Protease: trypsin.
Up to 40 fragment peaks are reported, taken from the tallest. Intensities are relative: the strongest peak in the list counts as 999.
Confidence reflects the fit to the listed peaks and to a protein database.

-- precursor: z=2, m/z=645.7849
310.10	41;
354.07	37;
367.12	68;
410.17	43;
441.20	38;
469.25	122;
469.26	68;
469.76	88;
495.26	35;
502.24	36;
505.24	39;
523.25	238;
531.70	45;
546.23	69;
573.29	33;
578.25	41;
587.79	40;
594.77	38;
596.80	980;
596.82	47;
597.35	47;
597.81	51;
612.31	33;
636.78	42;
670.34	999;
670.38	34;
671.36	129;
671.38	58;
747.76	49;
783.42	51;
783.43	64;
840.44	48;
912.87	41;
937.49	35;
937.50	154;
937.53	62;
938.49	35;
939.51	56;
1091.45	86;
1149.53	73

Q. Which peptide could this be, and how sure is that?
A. AS(ph)DPGLPAEEPK (confidence 99%)

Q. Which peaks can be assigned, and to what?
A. 670.34: y6, 596.80: precursor-H3PO4²⁺, 523.25: b6-H3PO4, 937.50: y9, 469.26: y9²⁺, 783.43: y7, 840.44: y8, 410.17: b5-H3PO4, 636.78: precursor-H2O²⁺, 354.07: b3, 502.24: y4, 573.29: y5

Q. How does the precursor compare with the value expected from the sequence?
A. The calculated m/z comes out at 645.7843, for an error of +0.9 ppm.

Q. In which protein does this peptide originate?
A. Multifunctional protein CAD (CAD, P27708), residues 1858 to 1869.

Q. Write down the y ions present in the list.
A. y4, y5, y6, y7, y8 and y9.

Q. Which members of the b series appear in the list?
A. b3.